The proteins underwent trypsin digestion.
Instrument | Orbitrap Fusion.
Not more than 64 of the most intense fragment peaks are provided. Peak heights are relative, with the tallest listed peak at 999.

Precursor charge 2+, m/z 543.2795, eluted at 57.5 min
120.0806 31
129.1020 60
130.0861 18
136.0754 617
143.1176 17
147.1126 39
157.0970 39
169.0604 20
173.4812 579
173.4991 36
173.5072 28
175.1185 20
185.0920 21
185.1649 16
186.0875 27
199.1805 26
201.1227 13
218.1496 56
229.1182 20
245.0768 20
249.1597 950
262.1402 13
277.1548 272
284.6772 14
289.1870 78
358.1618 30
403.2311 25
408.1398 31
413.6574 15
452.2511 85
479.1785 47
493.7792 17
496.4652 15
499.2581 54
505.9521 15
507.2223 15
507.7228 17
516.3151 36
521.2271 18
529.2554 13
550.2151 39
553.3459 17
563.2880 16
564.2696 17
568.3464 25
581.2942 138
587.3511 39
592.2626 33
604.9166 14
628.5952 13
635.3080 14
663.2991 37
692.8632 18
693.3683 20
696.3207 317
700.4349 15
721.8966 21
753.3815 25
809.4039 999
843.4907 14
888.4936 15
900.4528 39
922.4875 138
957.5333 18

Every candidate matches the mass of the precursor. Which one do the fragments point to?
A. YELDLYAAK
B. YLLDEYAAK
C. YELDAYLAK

B.

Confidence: 0.99
Fragment ions:
  809.4039 y7
  249.1597 a2
  136.0754 imm. Y
  696.3207 y6
  277.1548 b2
  581.2942 y5
  922.4875 y8
  452.2511 y4
  289.1870 y3
  129.1020 y1-H2O
  218.1496 y2
  479.1785 internal DEYA
  147.1126 y1
  408.1398 internal DEY
  358.1618 internal LDE
  245.0768 internal DE
  229.1182 internal LD
  130.0861 y1-NH3
  521.2271 internal LDEY
  564.2696 y5-NH3
  563.2880 y5-H2O
  201.1227 y2-NH3